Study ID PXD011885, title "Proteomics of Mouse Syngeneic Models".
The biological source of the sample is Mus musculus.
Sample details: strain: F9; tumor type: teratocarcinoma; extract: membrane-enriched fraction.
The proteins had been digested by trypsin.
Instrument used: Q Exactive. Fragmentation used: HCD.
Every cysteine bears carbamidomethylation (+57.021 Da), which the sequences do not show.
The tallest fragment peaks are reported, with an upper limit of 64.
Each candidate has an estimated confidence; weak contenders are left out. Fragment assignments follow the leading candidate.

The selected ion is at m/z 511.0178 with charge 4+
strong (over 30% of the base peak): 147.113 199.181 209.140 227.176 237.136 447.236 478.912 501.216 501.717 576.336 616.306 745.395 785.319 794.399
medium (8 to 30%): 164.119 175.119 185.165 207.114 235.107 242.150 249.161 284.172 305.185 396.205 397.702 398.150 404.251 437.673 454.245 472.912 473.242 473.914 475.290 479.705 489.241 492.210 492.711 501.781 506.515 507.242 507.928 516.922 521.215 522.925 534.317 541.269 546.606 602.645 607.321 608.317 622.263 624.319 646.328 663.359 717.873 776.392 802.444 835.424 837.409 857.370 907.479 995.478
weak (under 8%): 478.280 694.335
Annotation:
mz,ion
147.113,y1 +K
305.185,y3 +GT
404.251,y4 +V
475.290,y5 +A
576.336,y6 +T
717.873,y14++
478.912,y14+++
237.136,b2 +HV
478.280,b4 +IQ
607.321,b5 +E
616.306,b11++
489.241,b13+++ +PH
522.925,b14+++ +T
546.606,b15+++ +A
837.409,y16-H2O++
209.140,a2
506.515,precursor-H2O++++
Suggested sequence: HVIQEPRPCGGPHTAVGTK, 99%
Mods: only the fixed ones
Elemental formula: C87H141N29O26S
Precursor error: +4.8 ppm
Explained intensity: 31%
Measured neutral mass: 2040.042 Da